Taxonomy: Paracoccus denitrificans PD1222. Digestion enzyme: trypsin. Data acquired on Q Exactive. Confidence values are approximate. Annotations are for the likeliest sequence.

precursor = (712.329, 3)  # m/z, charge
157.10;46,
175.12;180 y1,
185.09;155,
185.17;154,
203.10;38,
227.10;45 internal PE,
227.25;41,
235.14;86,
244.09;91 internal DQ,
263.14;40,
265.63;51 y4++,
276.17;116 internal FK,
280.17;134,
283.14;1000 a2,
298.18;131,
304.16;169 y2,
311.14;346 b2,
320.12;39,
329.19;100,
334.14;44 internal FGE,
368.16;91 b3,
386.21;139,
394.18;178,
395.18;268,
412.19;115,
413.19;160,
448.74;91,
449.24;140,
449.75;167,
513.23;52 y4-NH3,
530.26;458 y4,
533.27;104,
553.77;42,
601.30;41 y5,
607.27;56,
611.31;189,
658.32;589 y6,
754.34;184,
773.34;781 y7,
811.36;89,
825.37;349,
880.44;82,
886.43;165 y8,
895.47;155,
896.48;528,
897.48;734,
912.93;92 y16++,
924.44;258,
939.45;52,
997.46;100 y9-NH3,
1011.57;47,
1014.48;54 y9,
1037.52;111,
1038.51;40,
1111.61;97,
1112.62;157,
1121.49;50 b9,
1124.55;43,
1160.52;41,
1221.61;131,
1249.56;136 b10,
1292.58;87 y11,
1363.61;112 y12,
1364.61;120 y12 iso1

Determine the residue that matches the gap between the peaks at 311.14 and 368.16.
Spacing 57.02 -> glycine (G), residue mass 57.02.

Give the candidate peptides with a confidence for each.
YFGEFKAYDQIDGAPEER (prob. 99%)
Likely interfering peptide: TTPSIVAFTDSER/2 at m/z 712.36, with b2 203.10, y5 607.27, y6 754.34, y7 825.37, y8 924.44, y9 1037.52, y11 1221.61